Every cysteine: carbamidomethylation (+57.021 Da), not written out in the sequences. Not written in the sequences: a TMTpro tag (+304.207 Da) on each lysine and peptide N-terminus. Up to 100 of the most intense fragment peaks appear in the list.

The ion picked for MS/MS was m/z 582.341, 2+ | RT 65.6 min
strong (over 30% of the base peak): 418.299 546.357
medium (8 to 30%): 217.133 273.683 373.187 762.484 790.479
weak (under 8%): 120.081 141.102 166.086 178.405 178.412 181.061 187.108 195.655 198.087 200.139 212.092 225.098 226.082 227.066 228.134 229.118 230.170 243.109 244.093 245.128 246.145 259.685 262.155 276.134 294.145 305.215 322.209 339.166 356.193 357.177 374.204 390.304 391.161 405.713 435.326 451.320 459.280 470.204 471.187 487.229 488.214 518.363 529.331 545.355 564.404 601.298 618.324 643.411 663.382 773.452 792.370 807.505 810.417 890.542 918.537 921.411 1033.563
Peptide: IQPFQNL (probable)
Mods: only the fixed ones; Chemical formula: C48[13C]7H87N11[15N]2O14; Calculated mass: 1162.6671 Da; Intensity explained: 74%; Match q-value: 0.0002; From protein: Branched-chain-amino-acid aminotransferase, mitochondrial (BCAT2, O15382); Protein positions: 80-86; Protein's organism: Homo sapiens; Measured neutral mass: 1162.667 Da
Explained peaks:
* 120.081 = F immonium
* 217.133 = int PF-CO
* 228.134 = y2-H2O
* 229.118 = y2-NH3
* 243.109 = int QN
* 245.128 = int PF
* 246.145 = y2
* 276.134 = int FQ
* 305.215 = tag ion
* 356.193 = y3-H2O
* 357.177 = y3-NH3
* 373.187 = int QPF
* 374.204 = y3
* 390.304 = a1
* 418.299 = b1
* 487.229 = int PFQN
* 518.363 = a2
* 529.331 = b2-NH3
* 546.357 = b2
* 601.298 = y5-NH3
* 618.324 = y5
* 643.411 = b3
* 762.484 = a4
* 773.452 = b4-NH3
* 790.479 = b4
* 890.542 = a5
* 918.537 = b5

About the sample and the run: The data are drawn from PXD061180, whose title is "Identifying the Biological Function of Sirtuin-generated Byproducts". Derived from Homo sapiens. Recorded for this sample: strain: HCT116; material: cell lysate; extract: soluble fraction after 48-58 °C heat gradient; multiplexed treatments: water control, O-acetyl-ADP-ribose, ADP-ribose, nicotinamide, NAD, AMP (1 mM each). The protease used was trypsin. Note that the data were acquired on Orbitrap Fusion Lumos with HCD fragmentation.